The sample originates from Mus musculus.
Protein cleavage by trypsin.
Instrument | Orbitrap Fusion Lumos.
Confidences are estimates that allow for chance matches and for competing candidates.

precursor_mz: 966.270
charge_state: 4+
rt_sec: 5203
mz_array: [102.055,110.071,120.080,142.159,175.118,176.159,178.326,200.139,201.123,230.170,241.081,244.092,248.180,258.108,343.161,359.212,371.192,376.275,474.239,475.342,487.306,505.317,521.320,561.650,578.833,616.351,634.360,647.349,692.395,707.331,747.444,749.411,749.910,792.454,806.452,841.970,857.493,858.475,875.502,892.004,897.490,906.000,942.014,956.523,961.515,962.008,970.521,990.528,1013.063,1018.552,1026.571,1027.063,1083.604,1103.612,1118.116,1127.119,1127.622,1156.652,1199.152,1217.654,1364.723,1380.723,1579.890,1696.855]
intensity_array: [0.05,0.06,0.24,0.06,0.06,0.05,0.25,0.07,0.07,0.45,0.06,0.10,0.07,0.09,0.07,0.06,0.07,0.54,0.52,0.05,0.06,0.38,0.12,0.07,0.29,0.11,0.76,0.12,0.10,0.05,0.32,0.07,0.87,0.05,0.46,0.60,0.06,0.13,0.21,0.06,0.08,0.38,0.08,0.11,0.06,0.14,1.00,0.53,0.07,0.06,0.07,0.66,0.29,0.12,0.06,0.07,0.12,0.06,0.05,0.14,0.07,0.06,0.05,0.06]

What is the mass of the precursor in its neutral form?
That works out to 3861.051 Da: (m/z − 1.00728) × 4.

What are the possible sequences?
1. (tmt)-EDPLK(tmt)DLNDLAQELISSGTFNIDQIEEK(tmt) [confident, 99%]

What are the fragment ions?
102.055 immonium E | 120.080 immonium F | 201.123 int(IS) | 230.170 whole tag | 244.092 int(DQ) | 258.108 int(QE) | 343.161 int(DLN) | 359.212 b1 | 371.192 int(QEL) | 376.275 y1 | 474.239 b2 | 487.306 y2-H2O | 505.317 y2 | 521.320 b5(2+) | 578.833 b6(2+) | 616.351 y3-H2O | 634.360 y3 | 692.395 b8(2+) | 747.444 y4 | 749.910 b9(2+) | 806.452 b10(2+) | 841.970 b11(2+) | 857.493 y5-H2O | 858.475 y5-NH3 | 875.502 y5 | 897.490 b12-NH3(2+) | 906.000 b12(2+) | 961.515 b13-H2O(2+) | 962.008 y15(2+) | 970.521 b13(2+) | 990.528 y6 | 1018.552 b14-NH3(2+) | 1027.063 b14(2+) | 1083.604 b15(2+) | 1103.612 y7 | 1118.116 b16-H2O(2+) | 1127.119 b16(2+) | 1127.622 b16(2+) 13C | 1156.652 b6 | 1199.152 b18(2+) | 1217.654 y8 | 1364.723 y9 | 1696.855 y13

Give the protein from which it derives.
Spectrin alpha chain, erythrocytic 1 (Spta1, P08032), residues 1658 to 1685.

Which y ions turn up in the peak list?
y1, y2, y3, y4, y5, y6, y7, y8, y9, y13 and y15.

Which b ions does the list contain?
b1, b2, b5, b6, b8, b9, b10, b11, b12, b13, b14, b15, b16 and b18.

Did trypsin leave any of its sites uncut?
Missed sites: 1, after K5.